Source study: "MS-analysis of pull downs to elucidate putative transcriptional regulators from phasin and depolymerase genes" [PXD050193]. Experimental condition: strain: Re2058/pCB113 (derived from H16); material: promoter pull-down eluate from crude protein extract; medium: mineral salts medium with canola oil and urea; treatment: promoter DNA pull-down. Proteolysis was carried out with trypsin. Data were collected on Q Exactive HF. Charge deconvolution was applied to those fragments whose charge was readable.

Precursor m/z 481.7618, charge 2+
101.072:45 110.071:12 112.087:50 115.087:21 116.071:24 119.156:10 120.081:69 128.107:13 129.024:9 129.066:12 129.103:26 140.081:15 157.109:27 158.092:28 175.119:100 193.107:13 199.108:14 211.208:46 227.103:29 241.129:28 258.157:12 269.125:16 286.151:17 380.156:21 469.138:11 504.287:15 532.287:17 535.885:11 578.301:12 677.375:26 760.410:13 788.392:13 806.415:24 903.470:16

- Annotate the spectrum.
  - 175.12: y1+ +R
- 578.30: y4+ +FQQ
- 677.38: y5+ +V
- 806.42: y6+ +E
- 286.15: b2+ +RE
- 532.29: b4+ +VF
- 157.11: y1-H2O+
- 158.09: y1-NH3+
- 269.13: b2-NH3+
- 258.16: a2+
- 101.07: Q immonium
- 112.09: R-NH3 immonium
- 120.08: F immonium

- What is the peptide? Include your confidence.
  REVFQQR
Estimated confidence: near certain

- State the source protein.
  Universal stress protein (H16_A1211, Q0KCB9), residues 55 to 61.

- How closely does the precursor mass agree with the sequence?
  The theoretical m/z is 481.7620, which gives an error of -0.3 ppm.

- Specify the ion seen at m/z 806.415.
  Peak at m/z 806.415, assigned y6+: the last 6 residues (EVFQQR), charge 1+.